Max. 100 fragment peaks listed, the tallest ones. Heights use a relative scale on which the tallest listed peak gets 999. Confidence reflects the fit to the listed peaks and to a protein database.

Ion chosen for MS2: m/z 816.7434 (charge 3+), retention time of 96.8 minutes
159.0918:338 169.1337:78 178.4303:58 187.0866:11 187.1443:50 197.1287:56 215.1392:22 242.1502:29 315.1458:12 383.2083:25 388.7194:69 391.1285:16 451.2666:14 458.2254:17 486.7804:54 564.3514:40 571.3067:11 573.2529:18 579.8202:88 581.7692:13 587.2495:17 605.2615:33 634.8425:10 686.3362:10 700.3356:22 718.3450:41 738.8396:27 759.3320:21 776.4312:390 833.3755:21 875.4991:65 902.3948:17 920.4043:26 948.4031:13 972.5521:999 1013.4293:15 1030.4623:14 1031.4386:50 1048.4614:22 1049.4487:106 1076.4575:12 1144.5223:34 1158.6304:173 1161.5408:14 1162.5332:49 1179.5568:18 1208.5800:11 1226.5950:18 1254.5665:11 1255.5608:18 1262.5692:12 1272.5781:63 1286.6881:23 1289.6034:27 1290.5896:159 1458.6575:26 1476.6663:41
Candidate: TIDQM(+15.99)LN(+0.98)SELQWPVPDIYLR
Confidence: 99%
Modifications: oxidation on M5 and deamidation on N7
Share of listed intensity explained: 88%
Cleavages seen: 14 of 19
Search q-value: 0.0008
From protein: Apolipoprotein B-100 (APOB, P04114)
Location: 2675-2694
Species: Homo sapiens
Observed mass: 2447.208 Da
Fragment matches: y8 972.5521, y6 776.4312, immonium W 159.0918, y9 1158.6304, b11 1290.5896, b9 1049.4487, y9^2+ 579.8202, y6^2+ 388.7194, y7 875.4991, b11-H2O 1272.5781, b2-H2O 197.1287, y8^2+ 486.7804, b9-H2O 1031.4386, a2 187.1443, b10 1162.5332, b12 1476.6663, b6 718.3450, y4 564.3514, b10-H2O 1144.5223, b5 605.2615, int LQ 242.1502, b8 920.4043, b12-H2O 1458.6575, int WPV 383.2083, y10 1286.6881, b6-H2O 700.3356, b2 215.1392, b7 833.3755, b11-CH4SO 1226.5950, b4 458.2254, b8-H2O 902.3948, b5-H2O 587.2495, int DQM(+15.99) 391.1285, y3 451.2666, int QW 315.1458, y9-NH3^2+ 571.3067, y10-H2O^2+ 634.8425

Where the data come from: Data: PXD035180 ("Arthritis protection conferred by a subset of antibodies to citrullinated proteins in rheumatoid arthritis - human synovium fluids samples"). The sample analysed here came from Homo sapiens. Recorded for this sample: material: synovial fluid, immunoprecipitated; clinical group: rheumatoid arthritis. Enzyme used for proteolysis: trypsin. Which instrument and fragmentation? Orbitrap Fusion Lumos and HCD.